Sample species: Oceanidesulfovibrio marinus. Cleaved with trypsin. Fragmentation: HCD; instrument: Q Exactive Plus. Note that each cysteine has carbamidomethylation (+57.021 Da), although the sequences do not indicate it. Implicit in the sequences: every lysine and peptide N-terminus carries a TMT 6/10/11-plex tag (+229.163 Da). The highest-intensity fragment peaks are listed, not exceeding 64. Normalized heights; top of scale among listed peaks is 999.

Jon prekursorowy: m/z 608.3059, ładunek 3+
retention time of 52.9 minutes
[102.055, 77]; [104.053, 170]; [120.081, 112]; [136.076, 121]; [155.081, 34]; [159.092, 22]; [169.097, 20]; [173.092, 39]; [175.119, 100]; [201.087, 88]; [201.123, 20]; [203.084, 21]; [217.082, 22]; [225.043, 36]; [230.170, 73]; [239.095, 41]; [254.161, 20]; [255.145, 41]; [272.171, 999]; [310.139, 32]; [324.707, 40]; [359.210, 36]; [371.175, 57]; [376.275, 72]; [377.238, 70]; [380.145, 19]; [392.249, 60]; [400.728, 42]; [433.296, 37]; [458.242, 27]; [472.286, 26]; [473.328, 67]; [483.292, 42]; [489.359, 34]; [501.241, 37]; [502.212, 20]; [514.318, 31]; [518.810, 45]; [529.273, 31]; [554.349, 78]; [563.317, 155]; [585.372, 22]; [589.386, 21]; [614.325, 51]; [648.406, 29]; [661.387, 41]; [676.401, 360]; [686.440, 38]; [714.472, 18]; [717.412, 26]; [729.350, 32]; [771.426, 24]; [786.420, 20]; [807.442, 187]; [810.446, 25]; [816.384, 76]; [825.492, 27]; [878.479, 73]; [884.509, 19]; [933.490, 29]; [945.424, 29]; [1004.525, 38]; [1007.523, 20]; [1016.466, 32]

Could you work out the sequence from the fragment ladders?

Precursor m/z 608.3059 at 3+ works out to 1821.896 Da neutral mass.

y ions, from the C-terminus, starting at water plus a proton (19.018):
y1 175.119: +156.101 = R
y2 272.171: +97.052 = P
y4 501.241: +229.070 = a gap (could be D + N, in either order)
y5 614.325: +113.084 = L/I
y6 729.350: +115.025 = D
y7 816.384: +87.034 = S
y8 945.424: +129.040 = E
y9 1016.466: +71.042 = A
Remainder from the last y ion to MH+: 806.44 = a gap that this step does not resolve

b-ion series, N-terminus onward, starting at 1.007 (a proton):
b1 377.238: +376.231 = F with the terminal +229.16
b2 563.317: +186.079 = W
b3 676.401: +113.084 = L/I
b4 807.442: +131.041 = M
b5 878.479: +71.037 = A
b6 1007.523: +129.044 = E

What the steps support is FWLMAESDL[229.070 Da]PR; they leave the rest open. L is written for L/I.

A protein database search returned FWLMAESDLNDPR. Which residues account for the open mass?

ND weighs 229.070, for the gap of 229.070.
Total: 1821.892 Da calculated, 1821.896 Da from the precursor.

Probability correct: 99%
Fragment assignments:
175.119  y_1
272.171  y_2
501.241  y_4
614.325  y_5
729.350  y_6
816.384  y_7
945.424  y_8
1016.466  y_9
377.238  b_1
563.317  b_2
676.401  b_3
807.442  b_4
878.479  b_5
1007.523  b_6
254.161  y_2-H2O
255.145  y_2-NH3
648.406  a_3
173.092  internal AE-CO
201.087  internal AE
203.084  internal MA
217.082  internal ES
102.055  immonium E
104.053  immonium M
120.081  immonium F
159.092  immonium W
230.170  tag ion